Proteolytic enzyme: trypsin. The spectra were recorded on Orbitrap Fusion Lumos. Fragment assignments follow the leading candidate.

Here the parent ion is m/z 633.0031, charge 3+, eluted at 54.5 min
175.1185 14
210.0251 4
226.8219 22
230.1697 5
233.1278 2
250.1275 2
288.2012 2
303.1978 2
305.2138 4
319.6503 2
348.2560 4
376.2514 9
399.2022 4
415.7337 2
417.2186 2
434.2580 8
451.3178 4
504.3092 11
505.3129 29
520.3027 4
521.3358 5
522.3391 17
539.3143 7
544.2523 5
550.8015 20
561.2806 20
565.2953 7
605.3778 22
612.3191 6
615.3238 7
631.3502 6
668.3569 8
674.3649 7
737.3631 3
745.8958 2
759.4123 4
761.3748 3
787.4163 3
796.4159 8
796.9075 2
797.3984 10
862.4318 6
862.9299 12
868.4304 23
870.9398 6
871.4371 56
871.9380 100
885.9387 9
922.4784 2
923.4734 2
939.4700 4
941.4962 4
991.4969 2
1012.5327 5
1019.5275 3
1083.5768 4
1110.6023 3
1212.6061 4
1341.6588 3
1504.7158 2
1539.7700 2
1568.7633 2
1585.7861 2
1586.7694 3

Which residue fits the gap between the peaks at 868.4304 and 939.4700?
The distance between the peaks is 71.0396, which fits the residue mass of alanine (A), 71.0371.

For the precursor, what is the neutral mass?
1895.987 Da, i.e. (m/z − 1.00728) × 3.

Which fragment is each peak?
868.4304 is b5 | 550.8015 is y10^2 | 561.2806 is y5 | 175.1185 is y1 | 797.3984 is b4 | 376.2514 is b1 | 668.3569 is b3 | 796.4159 is b12^2 | 539.3143 is b2 | 615.3238 is y11^2 | 674.3649 is y6 | 612.3191 is b8^2 | 544.2523 is y5-NH3 | 1012.5327 is y9-NH3 | 941.4962 is y8-NH3 | 1212.6061 is y11-NH3 | 305.2138 is whole tag | 348.2560 is a1 | 1083.5768 is y10-NH3 | 939.4700 is b6 | 1341.6588 is y12-NH3 | 761.3748 is y13^2 | 787.4163 is b12-H2O^2 | 1504.7158 is y13-NH3 | 745.8958 is b11^2 | 415.7337 is y7^2

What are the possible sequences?
#1 [TMTpro]-AYEEAAQRLPGTMR, 0.99

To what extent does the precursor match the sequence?
Compared with the calculated m/z (633.0022), the error amounts to +1.4 ppm.

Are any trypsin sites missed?
Missed sites: 1, after R8.